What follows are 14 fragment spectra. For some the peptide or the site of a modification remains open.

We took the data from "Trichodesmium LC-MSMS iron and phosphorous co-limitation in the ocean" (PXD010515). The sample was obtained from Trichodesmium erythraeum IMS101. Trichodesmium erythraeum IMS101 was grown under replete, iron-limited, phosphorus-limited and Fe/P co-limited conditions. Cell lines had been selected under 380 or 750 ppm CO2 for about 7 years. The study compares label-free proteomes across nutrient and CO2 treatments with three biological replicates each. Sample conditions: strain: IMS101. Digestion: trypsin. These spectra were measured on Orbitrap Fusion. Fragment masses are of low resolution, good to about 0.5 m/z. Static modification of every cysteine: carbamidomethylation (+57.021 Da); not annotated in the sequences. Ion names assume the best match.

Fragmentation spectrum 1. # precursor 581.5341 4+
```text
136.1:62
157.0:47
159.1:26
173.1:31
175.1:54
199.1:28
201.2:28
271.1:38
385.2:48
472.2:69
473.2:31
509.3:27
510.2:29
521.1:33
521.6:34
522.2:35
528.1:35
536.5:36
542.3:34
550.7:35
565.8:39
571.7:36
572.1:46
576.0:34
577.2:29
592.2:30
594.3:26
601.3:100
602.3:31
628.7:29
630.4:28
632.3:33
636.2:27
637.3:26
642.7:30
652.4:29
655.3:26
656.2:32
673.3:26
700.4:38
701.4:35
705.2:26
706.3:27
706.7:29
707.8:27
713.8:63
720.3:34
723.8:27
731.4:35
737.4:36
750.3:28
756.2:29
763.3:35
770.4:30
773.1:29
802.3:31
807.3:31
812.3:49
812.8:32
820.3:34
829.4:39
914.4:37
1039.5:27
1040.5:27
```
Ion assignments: y1 +R (175.1), y3 +PL (385.2), y4 +S (472.2), y5 +E (601.3), y6 +V (700.4), y7 +E (829.4), y9 +PL (1039.5), y13^2 (807.3), y15^2 +DV (914.4), b10^2 (521.6), b12^2 +NE (642.7), b15^2 +PLE (812.3), b7-18 (594.3), y1-18 or a2 (157.0), immonium Y (136.1), y5 iso1 (602.3)
Call: IAGAALDVYENEPLEVESPLR and a calcium ion in place of two protons (+37.947 Da), position not fixed by the fragments
Assignment confidence: tentative
Close rivals: none close

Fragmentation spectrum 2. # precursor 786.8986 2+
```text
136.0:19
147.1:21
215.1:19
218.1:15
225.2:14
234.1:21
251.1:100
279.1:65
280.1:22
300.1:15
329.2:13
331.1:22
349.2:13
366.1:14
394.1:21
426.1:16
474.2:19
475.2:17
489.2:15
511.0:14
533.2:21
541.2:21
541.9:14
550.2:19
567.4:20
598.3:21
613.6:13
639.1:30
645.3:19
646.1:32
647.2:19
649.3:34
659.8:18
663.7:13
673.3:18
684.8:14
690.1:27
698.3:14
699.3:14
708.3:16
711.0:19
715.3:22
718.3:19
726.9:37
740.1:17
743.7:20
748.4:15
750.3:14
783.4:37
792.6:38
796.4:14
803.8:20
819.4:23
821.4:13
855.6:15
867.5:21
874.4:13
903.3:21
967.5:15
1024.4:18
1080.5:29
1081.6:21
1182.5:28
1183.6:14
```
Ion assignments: y1 +K (147.1), y2 +A (218.1), y3 +L (331.1), y5 +TT (533.2), y7 +AN (718.3), y8 +T (819.4), y11 +GGF (1080.5), b2 +DY (279.1), b5 +LTG (550.2), a2 (251.1), immonium Y (136.0), y11 iso1 (1081.6)
Call: DYLTGGFTANTTLAK
Assignment confidence: firm
Close rivals: none close
Calculated monoisotopic mass: 1571.7831 Da
Error: -0.3 ppm
Peptide ends: one end was not made by the enzyme

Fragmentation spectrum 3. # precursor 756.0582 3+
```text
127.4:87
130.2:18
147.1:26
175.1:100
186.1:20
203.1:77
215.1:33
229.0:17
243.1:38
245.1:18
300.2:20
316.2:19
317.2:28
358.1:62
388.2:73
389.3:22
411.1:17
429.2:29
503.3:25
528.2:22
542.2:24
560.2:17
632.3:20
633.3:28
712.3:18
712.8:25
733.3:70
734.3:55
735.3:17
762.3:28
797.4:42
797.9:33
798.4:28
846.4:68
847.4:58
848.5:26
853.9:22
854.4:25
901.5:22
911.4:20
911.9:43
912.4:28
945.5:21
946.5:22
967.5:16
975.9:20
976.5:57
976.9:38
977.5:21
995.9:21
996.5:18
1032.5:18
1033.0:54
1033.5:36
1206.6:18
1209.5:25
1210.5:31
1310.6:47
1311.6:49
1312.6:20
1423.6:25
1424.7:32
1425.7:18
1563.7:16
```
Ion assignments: none made
Call: none found

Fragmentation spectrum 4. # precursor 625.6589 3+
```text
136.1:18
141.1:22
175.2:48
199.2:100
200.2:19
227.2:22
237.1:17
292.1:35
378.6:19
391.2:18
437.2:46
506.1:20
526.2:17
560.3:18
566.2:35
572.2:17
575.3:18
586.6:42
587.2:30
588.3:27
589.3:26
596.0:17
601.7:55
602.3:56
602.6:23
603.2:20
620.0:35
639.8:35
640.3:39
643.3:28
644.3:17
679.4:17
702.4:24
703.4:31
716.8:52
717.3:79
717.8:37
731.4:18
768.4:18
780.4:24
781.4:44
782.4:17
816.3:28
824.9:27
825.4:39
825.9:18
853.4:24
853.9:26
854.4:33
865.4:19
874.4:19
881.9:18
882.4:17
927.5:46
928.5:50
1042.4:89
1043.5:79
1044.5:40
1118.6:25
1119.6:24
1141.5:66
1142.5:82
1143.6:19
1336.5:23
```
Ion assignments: y1 +R (175.2), y3 +VY (437.2), y4 +E (566.2), y5 +I (679.4), y6 +T (780.4), y7 +F (927.5), y8 +D (1042.4), y9 +V (1141.5), y10^2 +H (640.3), y12^2 +PG (717.3), y14^2 +DT (825.4), y15^2 +I (881.9), b2 +II (227.2), a2 (199.2), immonium Y (136.1)
Call: IIDTPGHVDFTIEVYR
Assignment confidence: firm
Close rivals: none close
Calculated monoisotopic mass: 1873.9574 Da
Error: -1.4 ppm
Peptide ends: one end was not made by the enzyme

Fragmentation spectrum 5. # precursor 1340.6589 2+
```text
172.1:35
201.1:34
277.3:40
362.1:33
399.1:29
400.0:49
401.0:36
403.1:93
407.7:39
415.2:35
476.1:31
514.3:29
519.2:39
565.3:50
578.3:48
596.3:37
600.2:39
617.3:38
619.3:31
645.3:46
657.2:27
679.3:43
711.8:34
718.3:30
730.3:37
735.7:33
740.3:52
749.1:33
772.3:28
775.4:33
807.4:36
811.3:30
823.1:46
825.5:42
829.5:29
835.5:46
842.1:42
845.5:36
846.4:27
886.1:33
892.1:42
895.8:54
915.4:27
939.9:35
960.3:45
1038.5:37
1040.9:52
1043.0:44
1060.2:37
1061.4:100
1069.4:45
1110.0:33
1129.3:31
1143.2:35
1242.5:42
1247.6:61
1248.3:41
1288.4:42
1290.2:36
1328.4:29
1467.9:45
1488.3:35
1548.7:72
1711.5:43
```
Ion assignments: y3 +LDR (403.1), y5 +TD (619.3), y8 +DLL (960.3), y9 +T (1061.4), y10 +W (1247.6), y13 +TTV (1548.7), y18^2 (1040.9), b7 (600.2), y7 or b10 (845.5)
Call: AAVAAESSTGTWTTVWTDLLTDLDR
Assignment confidence: good
Close rivals: none close
Calculated monoisotopic mass: 2679.3028 Da
Error: +0.2 ppm
Peptide ends: one end was not made by the enzyme

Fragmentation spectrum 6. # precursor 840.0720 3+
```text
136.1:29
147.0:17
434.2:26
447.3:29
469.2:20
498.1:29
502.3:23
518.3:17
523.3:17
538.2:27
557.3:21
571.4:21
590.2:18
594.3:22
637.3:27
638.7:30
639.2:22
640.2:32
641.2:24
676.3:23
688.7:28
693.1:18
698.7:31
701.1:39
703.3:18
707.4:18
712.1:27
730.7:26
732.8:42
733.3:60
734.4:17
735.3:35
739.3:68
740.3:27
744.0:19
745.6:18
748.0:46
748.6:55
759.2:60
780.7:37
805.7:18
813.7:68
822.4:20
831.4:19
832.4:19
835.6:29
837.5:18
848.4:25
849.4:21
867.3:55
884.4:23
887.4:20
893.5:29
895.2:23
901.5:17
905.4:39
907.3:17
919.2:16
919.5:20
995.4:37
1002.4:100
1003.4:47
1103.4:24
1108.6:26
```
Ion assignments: y1 +K (147.0), y4 +TQA (447.3), y5 +A (518.3), y7 +GT (676.3), y8 +G (733.3), y9 +N[+0.9840] (848.4), y10 +G (905.4), y11 +P (1002.4), y12 +T (1103.4), b6 (640.2), b7 +V (739.3), b8 +Q (867.3), b8^2 (434.2), b9 +Q (995.4), b9^2 (498.1), b10 +I (1108.6), b13^2 +FCT (759.2), b16^2 +PGN[+0.9840] (893.5), b16-18^2 (884.4), y8 iso1 (734.4), b7 iso1 (740.3), y11 iso1 (1003.4)
Call: LSHSSQVQQIFCTPGN[+0.9840]GGTATQAK
Assignment confidence: firm
Close rivals: none close
Calculated monoisotopic mass: 2517.1918 Da
Error: +0.9 ppm

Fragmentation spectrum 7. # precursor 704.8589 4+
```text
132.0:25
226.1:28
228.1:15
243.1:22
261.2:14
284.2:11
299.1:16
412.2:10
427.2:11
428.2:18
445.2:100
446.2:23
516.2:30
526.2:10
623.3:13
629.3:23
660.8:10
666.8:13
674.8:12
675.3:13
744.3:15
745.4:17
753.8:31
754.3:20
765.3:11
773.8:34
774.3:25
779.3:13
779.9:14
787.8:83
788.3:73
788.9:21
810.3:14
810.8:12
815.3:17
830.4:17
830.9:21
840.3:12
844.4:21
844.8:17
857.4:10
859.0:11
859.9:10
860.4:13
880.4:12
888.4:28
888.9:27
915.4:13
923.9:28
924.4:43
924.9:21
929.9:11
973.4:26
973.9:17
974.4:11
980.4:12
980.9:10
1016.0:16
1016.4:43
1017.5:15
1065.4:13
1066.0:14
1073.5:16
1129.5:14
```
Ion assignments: y2 +NK (261.2), y4 +PS (445.2), y5 +A (516.2), y6 +L (629.3), y7 +D (744.3), y8 +A (815.3), y11 +GGS (1016.4), y15^2 (753.8), y16^2 +L (810.3), y17^2 +V (860.4), y18^2 +G (888.4), y19^2 +A (924.4), y20^2 +I (980.4), y21^2 +A (1016.0), y22^2 +N (1073.5), b2 +NQ (243.1), b9 (857.4), b16^2 (787.8), b17^2 +L (844.4), b19^2 +IG (929.9), y4-18 (427.2), b9-17 (840.3), y12 or y23^2 (1129.5), y4 iso1 (446.2), y11 iso1 (1017.5)
Call: NQSGATLNAIAGVLPELIGGSADLAPSNK and a calcium ion in place of two protons (+37.947 Da), position not fixed by the fragments
Assignment confidence: good
Close rivals: none close

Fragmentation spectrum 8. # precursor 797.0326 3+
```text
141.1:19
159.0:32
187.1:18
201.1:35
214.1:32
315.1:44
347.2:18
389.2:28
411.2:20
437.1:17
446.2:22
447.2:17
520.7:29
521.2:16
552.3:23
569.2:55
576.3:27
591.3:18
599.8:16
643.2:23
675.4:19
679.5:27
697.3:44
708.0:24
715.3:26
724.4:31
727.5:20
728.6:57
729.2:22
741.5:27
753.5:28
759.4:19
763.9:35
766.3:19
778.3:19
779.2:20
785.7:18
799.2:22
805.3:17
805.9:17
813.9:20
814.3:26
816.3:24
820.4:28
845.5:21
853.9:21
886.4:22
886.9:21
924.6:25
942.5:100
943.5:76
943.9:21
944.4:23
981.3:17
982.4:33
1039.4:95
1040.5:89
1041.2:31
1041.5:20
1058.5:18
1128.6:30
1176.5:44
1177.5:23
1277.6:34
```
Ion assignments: y5 (569.2), y6 +Q (697.3), y8 +WV (982.4), y9 +G (1039.4), y10 +H (1176.5), y11 +T (1277.6), y14^2 +TFT (814.3), y17^2 +DGY (981.3), b2 +GE (187.1), b3 +Q (315.1), y15-18^2 (886.4), b4-17 (411.2), y20^3 or y7-18 (778.3), immonium W (159.0), y10 iso1 (1177.5)
Call: GEQLDGYTFTTHGWVQSYGSR
Assignment confidence: firm
Close rivals: none close
Calculated monoisotopic mass: 2388.0771 Da
Error: -0.5 ppm
Peptide ends: one end was not made by the enzyme

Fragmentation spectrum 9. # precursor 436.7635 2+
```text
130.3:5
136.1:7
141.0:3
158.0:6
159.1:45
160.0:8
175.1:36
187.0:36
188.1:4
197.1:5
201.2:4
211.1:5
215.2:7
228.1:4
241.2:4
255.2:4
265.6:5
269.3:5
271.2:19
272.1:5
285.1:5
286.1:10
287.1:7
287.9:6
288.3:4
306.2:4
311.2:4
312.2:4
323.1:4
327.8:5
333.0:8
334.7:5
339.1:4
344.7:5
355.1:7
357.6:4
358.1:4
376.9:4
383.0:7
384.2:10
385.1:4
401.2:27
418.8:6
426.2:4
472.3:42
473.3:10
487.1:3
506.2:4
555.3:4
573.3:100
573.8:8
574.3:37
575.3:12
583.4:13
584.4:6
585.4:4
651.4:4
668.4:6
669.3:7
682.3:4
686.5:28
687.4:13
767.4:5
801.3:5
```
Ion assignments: y1 +R (175.1), y4 +AIL (472.3), b2 +SA (159.1), y2-17 or b3-17 (271.2), y3-17 or y7-18^2 (384.2), b4 or y3 (401.2), y4 iso1 (473.3)
Call: SAELAILR
Assignment confidence: good
Close rivals: SALEAILR, speculative
Calculated monoisotopic mass: 871.5127 Da
Error: -0.3 ppm
Peptide ends: one end was not made by the enzyme

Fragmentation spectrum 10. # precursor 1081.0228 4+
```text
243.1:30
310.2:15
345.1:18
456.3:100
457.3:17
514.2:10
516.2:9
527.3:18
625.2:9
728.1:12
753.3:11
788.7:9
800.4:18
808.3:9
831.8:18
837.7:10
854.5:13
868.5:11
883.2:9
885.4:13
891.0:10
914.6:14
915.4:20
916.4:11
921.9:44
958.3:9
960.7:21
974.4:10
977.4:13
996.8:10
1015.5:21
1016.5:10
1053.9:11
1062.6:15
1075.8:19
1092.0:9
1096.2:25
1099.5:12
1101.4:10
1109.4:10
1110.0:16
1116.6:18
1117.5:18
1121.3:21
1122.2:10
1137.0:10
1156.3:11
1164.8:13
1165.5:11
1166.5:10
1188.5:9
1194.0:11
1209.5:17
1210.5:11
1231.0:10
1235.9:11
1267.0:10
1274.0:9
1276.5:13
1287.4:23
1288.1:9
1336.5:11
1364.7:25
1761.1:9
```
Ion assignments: y4 (456.3), y5 +A (527.3), y7 +CL (800.4), y8 +N (914.6), y10 +TT (1116.6), y11 +C (1276.5), b3 +GGQ (243.1), b6 +IGT (514.2), b20^2 (1092.0), b22^2 +YN (1231.0), b23^2 +I (1287.4), b32^2 (1761.1), y9 or b11 (1015.5), y4 iso1 (457.3)
Call: GGQIGTFVVGVN[+0.9840]HQDYKHEDYNIISNASCTTNCLAPIVK
Assignment confidence: tentative
Close rivals: GGQIGTFVVGVNHQDYKHEDYNIISNASCTTN[+0.9840]CLAPIVK, speculative; GGQIGTFVVGVNHQDYKHEDYN[+0.9840]IISNASCTTNCLAPIVK, speculative; GGQIGTFVVGVNHQ[+0.9840]DYKHEDYNIISNASCTTNCLAPIVK, speculative

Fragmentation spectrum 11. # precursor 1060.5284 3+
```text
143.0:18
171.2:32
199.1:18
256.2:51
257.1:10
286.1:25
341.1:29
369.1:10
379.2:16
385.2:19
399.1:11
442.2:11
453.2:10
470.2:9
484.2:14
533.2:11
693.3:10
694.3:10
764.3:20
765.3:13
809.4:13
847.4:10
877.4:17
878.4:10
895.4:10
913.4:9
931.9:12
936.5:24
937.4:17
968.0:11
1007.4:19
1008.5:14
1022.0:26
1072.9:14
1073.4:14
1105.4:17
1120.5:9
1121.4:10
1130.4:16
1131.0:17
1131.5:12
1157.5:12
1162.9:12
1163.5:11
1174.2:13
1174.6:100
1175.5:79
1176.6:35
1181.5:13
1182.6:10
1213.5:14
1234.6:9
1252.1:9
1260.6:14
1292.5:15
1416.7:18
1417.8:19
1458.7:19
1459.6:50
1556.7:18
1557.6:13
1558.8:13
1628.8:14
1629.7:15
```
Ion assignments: y3 +GFR (379.2), y6 +NAE (693.3), y7 +A (764.3), y8 +I (877.4), y11 +PTV (1174.6), y14 +GGK (1416.7), y16^2 +M[+15.9949]E (847.4), y18^2 +AV (931.9), y21^2 +SCV (1105.4), y22^2 +N[+0.9840] (1162.9), y23^2 +T (1213.5), b2 +VV (199.1), b3 +G (256.2), b4 +I (369.1), b5 +D (484.2), a2 (171.2), y7 iso1 (765.3), y8 iso1 (878.4), y11 iso1 (1175.5), y14 iso1 (1417.8)
Call: VVGIDLGTTN[+0.9840]SCVAVM[+15.9949]EGGKPTVIANAEGFR
Assignment confidence: speculative
Close rivals: VVGIDLGTTNSCVAVM[+15.9949]EGGKPTVIAN[+0.9840]AEGFR, speculative

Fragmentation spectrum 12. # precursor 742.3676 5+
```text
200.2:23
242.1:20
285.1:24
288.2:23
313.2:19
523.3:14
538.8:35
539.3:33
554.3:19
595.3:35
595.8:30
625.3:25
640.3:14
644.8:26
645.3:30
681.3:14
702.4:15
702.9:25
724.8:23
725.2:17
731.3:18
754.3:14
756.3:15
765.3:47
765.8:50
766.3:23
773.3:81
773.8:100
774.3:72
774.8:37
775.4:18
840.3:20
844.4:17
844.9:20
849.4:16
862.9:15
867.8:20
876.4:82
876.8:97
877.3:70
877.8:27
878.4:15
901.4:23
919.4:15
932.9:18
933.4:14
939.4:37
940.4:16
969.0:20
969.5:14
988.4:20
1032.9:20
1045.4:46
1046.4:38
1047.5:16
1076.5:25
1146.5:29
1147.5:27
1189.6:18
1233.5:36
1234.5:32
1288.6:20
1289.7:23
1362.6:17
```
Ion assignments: y2 +LR (288.2), y4 +HE (554.3), y5 +A (625.3), y5^2 (313.2), y6 +E (754.3), y7 +F (901.4), y8 +S (988.4), y9 +G (1045.4), y9^2 (523.3), y10 +T (1146.5), y11 +S (1233.5), y13^2 +GA (681.3), y14^2 +S (724.8), y15^2 +P (773.3), b6 (640.3), b8 +AE (840.3), b9 +V (939.4), b10 +H (1076.5), b10^2 (538.8), b11 +L (1189.6), b11^2 (595.3), b12 +V (1288.6), b12^2 (644.8), b13^2 +N[+0.9840] (702.9), b14^2 +G (731.3), b17^2 +SM[+15.9949]G (876.8), b18^2 +L (932.9), b19^2 +A (969.0), b20^2 +Q (1032.9), b9 iso1 (940.4), y9 iso1 (1046.4), y11 iso1 (1234.5)
Call: GRPTVEAEVHLVN[+0.9840]GSM[+15.9949]GLAQVPSGASTGSFEAHELR
Assignment confidence: good
Close rivals: none close
Calculated monoisotopic mass: 3706.8009 Da
Error: +0.2 ppm

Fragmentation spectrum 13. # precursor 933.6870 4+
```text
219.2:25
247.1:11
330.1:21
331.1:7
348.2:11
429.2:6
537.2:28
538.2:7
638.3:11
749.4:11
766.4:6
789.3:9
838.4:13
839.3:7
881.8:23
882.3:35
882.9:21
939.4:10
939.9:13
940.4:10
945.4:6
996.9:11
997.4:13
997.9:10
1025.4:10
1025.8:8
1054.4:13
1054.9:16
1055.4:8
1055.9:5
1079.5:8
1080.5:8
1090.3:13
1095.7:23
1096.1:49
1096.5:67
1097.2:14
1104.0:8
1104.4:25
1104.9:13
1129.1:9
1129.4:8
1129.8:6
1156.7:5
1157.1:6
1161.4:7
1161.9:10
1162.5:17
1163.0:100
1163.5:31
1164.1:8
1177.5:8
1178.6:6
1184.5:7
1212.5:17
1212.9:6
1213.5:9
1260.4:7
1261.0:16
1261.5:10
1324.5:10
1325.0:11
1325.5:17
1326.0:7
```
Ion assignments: y4 (537.2), y6 +PD (749.4), y10 (1177.5), y13^2 +N[+0.9840]ER (789.3), y15^2 +GE (882.3), y16^2 +D (939.9), y17^2 +D (997.4), y18^2 +D (1054.9), y19^2 +V (1104.4), y20^2 +D (1161.9), y21^2 +T (1212.5), y22^2 +P (1261.0), y24^2 +GA (1325.5), y28^3 (1025.4), y30^3 +PD (1096.1), y31^3 +V (1129.1), b2 +FV (247.1), b3 +T (348.2), b4-18 (429.2), a2 (219.2), b3-18 or b6^2 (330.1), b32^3 or y32^3 (1163.0), y4 iso1 (538.2), y10 iso1 (1178.6)
Call: FVTVPDRGPNGAPTDVDDDGEN[+0.9840]ERPFALPDYQAR
Assignment confidence: fair
Close rivals: FVTVPDRGPN[+0.9840]GAPTDVDDDGENERPFALPDYQAR, speculative

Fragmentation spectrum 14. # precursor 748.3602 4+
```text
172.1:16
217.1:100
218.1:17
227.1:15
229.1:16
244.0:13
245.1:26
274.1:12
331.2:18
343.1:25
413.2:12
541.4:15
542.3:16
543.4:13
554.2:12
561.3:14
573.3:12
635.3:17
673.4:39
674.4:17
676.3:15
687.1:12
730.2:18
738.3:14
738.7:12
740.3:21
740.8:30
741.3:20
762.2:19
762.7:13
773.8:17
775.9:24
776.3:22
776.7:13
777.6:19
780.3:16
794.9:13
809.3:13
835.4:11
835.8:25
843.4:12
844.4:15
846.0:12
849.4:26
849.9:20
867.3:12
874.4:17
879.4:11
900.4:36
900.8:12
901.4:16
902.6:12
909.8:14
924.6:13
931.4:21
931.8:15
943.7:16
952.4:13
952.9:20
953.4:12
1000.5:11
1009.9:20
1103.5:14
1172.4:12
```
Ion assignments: none made
Call: no reliable match